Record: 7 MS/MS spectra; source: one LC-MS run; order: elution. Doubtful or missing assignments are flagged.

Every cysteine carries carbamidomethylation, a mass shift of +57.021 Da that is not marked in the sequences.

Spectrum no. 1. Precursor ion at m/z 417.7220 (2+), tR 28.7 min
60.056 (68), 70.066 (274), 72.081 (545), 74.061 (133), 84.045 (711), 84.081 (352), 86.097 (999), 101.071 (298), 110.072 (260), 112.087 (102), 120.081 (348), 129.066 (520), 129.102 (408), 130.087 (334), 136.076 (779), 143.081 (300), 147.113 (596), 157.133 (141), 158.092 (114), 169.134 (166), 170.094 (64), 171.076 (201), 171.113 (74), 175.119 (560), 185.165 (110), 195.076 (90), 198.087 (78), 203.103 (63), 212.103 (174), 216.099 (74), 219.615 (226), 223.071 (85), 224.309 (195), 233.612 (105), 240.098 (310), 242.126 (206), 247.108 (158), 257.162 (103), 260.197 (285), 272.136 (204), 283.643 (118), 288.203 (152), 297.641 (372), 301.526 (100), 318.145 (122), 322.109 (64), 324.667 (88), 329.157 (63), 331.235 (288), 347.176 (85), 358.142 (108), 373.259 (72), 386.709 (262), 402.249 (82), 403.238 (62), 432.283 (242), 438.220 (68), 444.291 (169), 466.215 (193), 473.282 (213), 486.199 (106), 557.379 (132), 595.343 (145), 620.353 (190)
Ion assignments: y1+ 147.113, y2+ 260.197, y3+ 331.235, y4+ 432.283, y5+ 595.343, b2+ 240.098, y1-H2O+ 129.102, y1-NH3+ 130.087, b2-NH3+ 223.071, b4-H2O+ 486.199, a1+ 84.045, a2+ 212.103, imm(T) 74.061, imm(K-NH3) 84.081, imm(L/I) 86.097, imm(Q) 101.071, imm(Y) 136.076
Candidates, best first:
- [-17.0265]-QQYTAIK, 99%
Monoisotopic mass: 833.4283 Da | Explained intensity: 44% | From protein: Large ribosomal subunit protein bL21 (rplU, A0ABY6I552) | Organism: Streptomyces peucetius | Measured neutral mass: 833.429 Da

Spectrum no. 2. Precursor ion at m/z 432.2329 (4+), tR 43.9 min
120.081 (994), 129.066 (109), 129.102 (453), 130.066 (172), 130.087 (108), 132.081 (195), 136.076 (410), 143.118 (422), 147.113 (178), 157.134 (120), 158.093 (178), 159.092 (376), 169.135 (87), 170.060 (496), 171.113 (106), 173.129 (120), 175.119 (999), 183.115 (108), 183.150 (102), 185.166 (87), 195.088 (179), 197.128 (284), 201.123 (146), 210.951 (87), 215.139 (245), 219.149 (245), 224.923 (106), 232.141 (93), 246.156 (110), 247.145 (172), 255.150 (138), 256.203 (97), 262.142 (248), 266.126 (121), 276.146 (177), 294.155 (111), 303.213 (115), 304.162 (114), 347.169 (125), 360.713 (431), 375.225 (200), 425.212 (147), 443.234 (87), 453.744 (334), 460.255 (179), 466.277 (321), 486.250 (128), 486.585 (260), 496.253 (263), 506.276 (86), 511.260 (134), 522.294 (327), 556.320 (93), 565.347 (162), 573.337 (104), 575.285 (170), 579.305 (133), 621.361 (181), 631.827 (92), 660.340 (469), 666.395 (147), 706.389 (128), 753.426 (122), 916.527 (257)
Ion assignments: y1+ 175.119, y2+ 304.162, y3+ 460.255, y4+ 573.337, y5++ 360.713, y7++ 453.744, y8++ 511.260, y10++ 575.285, y11++ 631.827, y12++ 660.340, y13+++ 486.250, b2+ 171.113, y1-NH3+ 158.093, y3-NH3+ 443.234, y4-NH3+ 556.320, a2+ 143.118, internal-GVH 294.155, imm(F) 120.081
Candidates, best first:
- LGVHGLGADADFLRER, 70%
- IGVHGLGADADFLRER, 25%
Measured neutral mass: 1724.902 Da

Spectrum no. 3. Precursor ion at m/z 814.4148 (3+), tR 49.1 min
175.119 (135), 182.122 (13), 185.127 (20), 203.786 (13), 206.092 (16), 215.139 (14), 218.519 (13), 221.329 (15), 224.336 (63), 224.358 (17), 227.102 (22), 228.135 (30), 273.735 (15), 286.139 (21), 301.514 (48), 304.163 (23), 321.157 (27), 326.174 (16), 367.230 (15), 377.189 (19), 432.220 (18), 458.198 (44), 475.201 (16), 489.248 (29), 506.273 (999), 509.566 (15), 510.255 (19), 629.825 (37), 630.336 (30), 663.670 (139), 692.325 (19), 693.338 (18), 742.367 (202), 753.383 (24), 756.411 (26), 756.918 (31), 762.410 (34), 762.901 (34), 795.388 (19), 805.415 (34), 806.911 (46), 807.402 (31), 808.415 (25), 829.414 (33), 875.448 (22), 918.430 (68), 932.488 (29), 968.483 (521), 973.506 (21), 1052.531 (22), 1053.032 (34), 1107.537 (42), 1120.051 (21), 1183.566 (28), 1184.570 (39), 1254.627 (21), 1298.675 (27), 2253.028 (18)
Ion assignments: y1+ 175.119, y4+ 506.273, y6+ 692.325, y8+ 918.430, y11++ 629.825, y15++ 806.911, b5+ 510.255, b7+ 829.414, b11+ 1183.566, b12+ 1254.627, b14++ 762.410, b16++ 875.448, b18++ 968.483, b20++ 1052.531, y2-NH3+ 321.157, y4-NH3+ 489.248, b14-H2O++ 753.383, precursor-H2O+++ 808.415, internal-AL 185.127, internal-PE 227.102, internal-LDG 286.139, b20++ iso1 1053.032, b11+ iso1 1184.570
Candidates, best first:
- [-17.0265]-QLLDGYRPGAEALRPEADPAYR, 90%
Monoisotopic mass: 2440.2135 Da | Explained intensity: 66% | Measured neutral mass: 2440.223 Da

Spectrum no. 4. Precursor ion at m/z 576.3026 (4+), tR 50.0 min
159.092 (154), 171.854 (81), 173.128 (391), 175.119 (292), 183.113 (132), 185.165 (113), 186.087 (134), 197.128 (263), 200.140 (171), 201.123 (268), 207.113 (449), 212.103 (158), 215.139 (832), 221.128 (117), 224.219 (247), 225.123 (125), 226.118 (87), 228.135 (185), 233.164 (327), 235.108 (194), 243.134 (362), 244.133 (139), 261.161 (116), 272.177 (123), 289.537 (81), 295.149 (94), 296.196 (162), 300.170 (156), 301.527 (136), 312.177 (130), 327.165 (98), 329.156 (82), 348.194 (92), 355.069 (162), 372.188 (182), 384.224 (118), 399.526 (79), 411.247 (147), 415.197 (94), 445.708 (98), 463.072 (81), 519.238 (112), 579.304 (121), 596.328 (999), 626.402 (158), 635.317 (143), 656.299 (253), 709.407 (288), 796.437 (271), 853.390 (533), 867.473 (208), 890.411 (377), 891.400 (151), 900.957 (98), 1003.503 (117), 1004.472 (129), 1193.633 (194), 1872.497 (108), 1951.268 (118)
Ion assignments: y1+ 175.119, y2+ 312.177, y3+ 411.247, y5+ 596.328, y6+ 709.407, y7+ 796.437, y8+ 867.473, y12+ 1193.633, b2+ 243.134, y2-NH3+ 295.149, y5-NH3+ 579.304, b2-H2O+ 225.123, b3-H2O+ 372.188, a2+ 215.139, internal-PSAA 327.165, internal-KPSA 384.224
Candidates, best first:
- ELFLSFEDKPSAAASIGQVHR, 90%
Monoisotopic mass: 2301.1753 Da | Explained intensity: 38% | Measured neutral mass: 2301.181 Da

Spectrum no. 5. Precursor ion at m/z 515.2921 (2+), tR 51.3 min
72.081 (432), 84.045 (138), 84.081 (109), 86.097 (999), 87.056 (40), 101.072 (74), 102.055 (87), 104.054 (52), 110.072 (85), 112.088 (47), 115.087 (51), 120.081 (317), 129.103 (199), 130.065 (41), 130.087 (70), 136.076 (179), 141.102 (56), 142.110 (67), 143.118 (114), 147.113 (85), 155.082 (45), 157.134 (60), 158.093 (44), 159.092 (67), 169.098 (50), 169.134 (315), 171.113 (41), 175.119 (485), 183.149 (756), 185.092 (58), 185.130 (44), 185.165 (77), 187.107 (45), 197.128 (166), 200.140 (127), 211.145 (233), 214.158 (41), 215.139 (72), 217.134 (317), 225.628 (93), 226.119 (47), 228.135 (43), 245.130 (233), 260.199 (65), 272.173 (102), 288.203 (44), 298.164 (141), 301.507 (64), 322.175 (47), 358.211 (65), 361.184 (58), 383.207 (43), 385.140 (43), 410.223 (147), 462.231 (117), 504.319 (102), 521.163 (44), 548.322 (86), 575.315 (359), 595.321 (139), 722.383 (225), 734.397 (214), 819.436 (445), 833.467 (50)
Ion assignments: y1+ 175.119, y3+ 361.184, y4+ 462.231, y5+ 575.315, y6+ 722.383, y7+ 819.436, y7++ 410.223, b2+ 211.145, y1-NH3+ 158.093, a2+ 183.149, internal-LT-H2O 197.128, internal-LT 215.139, internal-PF-CO 217.134, internal-PF 245.130, internal-LPF 358.211, imm(L/I) 86.097, imm(R-NH3) 112.088, imm(F) 120.081
Candidates, best first:
- PLPFLTADR, 99%
Monoisotopic mass: 1028.5655 Da | Explained intensity: 55% | From protein: PH domain-containing protein (OGH68_27145, A0ABY6ICN6) | Organism: Streptomyces peucetius | Measured neutral mass: 1028.570 Da

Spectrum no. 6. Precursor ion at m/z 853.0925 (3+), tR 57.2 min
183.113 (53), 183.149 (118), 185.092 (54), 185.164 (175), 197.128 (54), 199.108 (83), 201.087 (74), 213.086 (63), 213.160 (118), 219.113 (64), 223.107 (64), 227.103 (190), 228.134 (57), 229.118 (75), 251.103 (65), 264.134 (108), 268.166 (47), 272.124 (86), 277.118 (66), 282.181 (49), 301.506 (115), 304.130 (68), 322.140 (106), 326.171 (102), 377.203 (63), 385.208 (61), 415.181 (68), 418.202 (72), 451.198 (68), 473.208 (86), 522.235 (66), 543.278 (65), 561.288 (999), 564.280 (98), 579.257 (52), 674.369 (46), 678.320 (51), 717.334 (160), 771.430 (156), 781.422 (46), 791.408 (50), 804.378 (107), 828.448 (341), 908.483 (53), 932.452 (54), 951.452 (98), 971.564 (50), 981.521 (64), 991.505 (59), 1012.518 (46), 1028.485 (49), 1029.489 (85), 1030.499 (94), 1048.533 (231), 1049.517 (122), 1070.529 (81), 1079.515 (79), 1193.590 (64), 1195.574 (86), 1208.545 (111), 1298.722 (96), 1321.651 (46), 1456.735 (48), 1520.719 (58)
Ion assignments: y3+ 377.203, y5+ 561.288, y6+ 674.369, y7+ 771.430, y8+ 828.448, y9+ 991.505, y10+ 1048.533, y11+ 1195.574, y14+ 1520.719, b2+ 213.160, b9+ 908.483, y5-H2O+ 543.278, y14-CH4SO+ 1456.735, b3-H2O+ 282.181, b8-H2O+ 791.408, a2+ 185.164, internal-AGV 228.134, internal-GPI 268.166, internal-SYA-H2O 304.130, internal-SYA 322.140, internal-VEP 326.171, internal-PSTE 415.181, internal-PEVM[+15.9949] 473.208
Candidates, best first:
- LVSYAFAGVEPEVM[+15.9949]GYGPIPSTEK, 90%
Monoisotopic mass: 2556.2458 Da | Explained intensity: 49% | Measured neutral mass: 2556.256 Da
Probably mixed in: AAELLEQFGLTDAGDR, charge 2, m/z 853.42; its peaks: b3+ 272.124, b4+ 385.208, y4+ 418.202, y9+ 951.452, y10+ 1079.515

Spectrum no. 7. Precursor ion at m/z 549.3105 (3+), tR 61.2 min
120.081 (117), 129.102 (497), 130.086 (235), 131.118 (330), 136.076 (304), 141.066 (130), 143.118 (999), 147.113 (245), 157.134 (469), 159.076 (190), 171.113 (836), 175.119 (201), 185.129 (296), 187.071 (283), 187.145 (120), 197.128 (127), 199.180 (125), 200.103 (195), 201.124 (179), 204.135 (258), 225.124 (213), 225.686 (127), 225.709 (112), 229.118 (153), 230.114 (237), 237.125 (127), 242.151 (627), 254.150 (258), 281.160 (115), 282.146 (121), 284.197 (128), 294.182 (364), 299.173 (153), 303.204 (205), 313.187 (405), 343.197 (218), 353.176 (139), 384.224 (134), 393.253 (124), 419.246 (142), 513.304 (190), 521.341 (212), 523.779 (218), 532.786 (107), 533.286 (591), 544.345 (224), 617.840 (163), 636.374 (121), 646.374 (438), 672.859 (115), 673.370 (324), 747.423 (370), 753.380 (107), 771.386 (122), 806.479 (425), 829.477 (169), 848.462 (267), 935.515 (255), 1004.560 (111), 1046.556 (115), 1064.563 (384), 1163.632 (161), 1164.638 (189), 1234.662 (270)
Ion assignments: y1+ 147.113, y2+ 294.182, y3+ 393.253, y3++ 197.128, y4+ 521.341, y5+ 636.374, y7+ 806.479, y8+ 935.515, y9+ 1064.563, y9++ 532.786, y10+ 1163.632, y11+ 1234.662, y11++ 617.840, b2+ 171.113, b3+ 284.197, y1-H2O+ 129.102, y1-NH3+ 130.086, y9-H2O+ 1046.556, y9-H2O++ 523.779, y12-H2O++ 672.859, a2+ 143.118, internal-QAV 299.173, internal-ALQ 313.187, internal-DKV 343.197, internal-ALQA 384.224, imm(F) 120.081, y10+ iso1 1164.638
Candidates, best first:
- VALQAVEEGLDKVFK, 99%
Monoisotopic mass: 1644.9087 Da | Explained intensity: 46% | From protein: 3-isopropylmalate dehydratase large subunit (leuC, A0ABY6ICB7) | Organism: Streptomyces peucetius | Measured neutral mass: 1644.910 Da

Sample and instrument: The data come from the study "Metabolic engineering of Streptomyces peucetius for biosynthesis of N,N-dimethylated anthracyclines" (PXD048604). Origin (species): Streptomyces peucetius subsp. caesius. The protein sample was treated with trypsin for digestion. Fragmentation: HCD; instrument: Q Exactive HF.